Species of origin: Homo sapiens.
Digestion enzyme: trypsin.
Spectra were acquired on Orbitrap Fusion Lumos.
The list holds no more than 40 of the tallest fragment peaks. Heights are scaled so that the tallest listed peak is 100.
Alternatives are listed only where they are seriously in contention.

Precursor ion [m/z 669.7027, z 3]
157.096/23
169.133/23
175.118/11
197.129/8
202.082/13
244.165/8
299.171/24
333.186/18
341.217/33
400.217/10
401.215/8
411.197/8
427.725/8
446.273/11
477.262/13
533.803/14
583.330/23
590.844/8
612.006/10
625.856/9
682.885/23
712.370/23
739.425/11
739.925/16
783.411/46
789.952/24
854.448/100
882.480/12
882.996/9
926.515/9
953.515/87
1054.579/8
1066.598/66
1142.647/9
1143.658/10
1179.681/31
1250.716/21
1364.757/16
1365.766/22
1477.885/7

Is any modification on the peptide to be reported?
No reportable modification.

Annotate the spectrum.
175.118 is y1, 333.186 is y3, 446.273 is y4, 583.330 is y5, 712.370 is y6, 783.411 is y7, 854.448 is y8, 427.725 is y8++, 953.515 is y9, 477.262 is y9++, 1066.598 is y10, 533.803 is y10++, 1179.681 is y11, 1250.716 is y12, 625.856 is y12++, 1364.757 is y13, 682.885 is y13++, 739.425 is y14++, 789.952 is y15++, 882.480 is y18++, 157.096 is b2, 1054.579 is b12, 411.197 is b6-H2O, 202.082 is internal GSG, 299.171 is internal LNA, 400.217 is internal ATLN, 739.925 is y14++ iso1, 1365.766 is y13 iso1

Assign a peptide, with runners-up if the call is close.
VGSGGATLNALLVAAEHLSAR
How sure: secure

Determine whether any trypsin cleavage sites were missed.
Missed cleavages: none.